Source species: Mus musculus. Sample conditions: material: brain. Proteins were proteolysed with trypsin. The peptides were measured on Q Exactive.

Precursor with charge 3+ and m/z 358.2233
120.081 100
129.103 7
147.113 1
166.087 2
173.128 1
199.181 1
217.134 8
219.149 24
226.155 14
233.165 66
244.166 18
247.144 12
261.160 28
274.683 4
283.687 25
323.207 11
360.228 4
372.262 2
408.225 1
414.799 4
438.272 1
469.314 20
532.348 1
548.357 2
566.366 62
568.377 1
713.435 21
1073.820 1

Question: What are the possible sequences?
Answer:
  VFIFPPKPK | 0.85
  VFLFPPKPK | 0.15

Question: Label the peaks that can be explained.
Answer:
  120.081 imm(F)
  233.165 int(FI-CO)
  566.366 y5+
  261.160 int(FI)
  283.687 y5++
  219.149 a2+
  713.435 y6+
  469.314 y4+
  244.166 y2+
  226.155 y2-H2O+
  247.144 b2+
  323.207 int(PPK)
  129.103 y1-H2O+
  360.228 b3+
  372.262 y3+
  147.113 y1+